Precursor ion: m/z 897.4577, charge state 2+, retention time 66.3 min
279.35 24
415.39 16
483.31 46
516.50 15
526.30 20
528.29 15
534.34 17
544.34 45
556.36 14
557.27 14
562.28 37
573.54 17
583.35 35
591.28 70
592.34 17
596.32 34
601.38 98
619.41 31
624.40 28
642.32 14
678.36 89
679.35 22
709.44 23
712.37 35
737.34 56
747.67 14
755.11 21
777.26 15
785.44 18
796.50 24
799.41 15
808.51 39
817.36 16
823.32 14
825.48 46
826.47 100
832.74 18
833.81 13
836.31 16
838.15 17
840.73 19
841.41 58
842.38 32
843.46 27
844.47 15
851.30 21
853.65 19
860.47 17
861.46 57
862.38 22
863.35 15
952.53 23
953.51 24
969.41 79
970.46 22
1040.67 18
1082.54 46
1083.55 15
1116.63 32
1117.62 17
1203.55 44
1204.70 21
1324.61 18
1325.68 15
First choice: NELLELIQYSPMSEK
Assignment confidence: fairly high, 90%
Other candidates: n/a
Modified residues: none | Calculated monoisotopic mass: 1792.8917 Da | Mass error: +5.1 ppm | Cleavages seen: 7 of 14 | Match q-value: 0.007 | Order not fixed by the main ion series: E2-L4, E5-L6, P11-K15
Assignments:
591.28: y5
592.34: y5 iso1
678.36: y6
679.35: y6 iso1
712.37: b6
823.32: y7-H2O
825.48: b7
840.73: y14++
841.41: y7
842.38: y7 iso1
953.51: b8
969.41: y8
970.46: y8 iso1
1082.54: y9
1083.55: y9 iso1
1116.63: b9
1117.62: b9 iso1
1203.55: b10
1204.70: b10 iso1
1324.61: y11
1325.68: y11 iso1

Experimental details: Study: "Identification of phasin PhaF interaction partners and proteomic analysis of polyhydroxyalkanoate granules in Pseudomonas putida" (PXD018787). Sample organism: Pseudomonas putida KT2440. Pull-down eluates or isolated PHA granules run briefly on SDS-PAGE, two gel slices trypsin-digested; nanoLC on Acclaim PepMap C18 (110 min gradient), LTQ-Orbitrap Velos positive mode, top-15 CID. Experimental condition: strain: KT2440; material: PHA granules; medium: M63 nitrogen-limited minimal medium with 15 mM sodium octanoate; time: 24 hours; extract: sucrose gradient granule isolation. The proteins underwent trypsin digestion. These are CID spectra acquired on LTQ Orbitrap Velos. The fragment scans are low resolution (about ±0.5 m/z).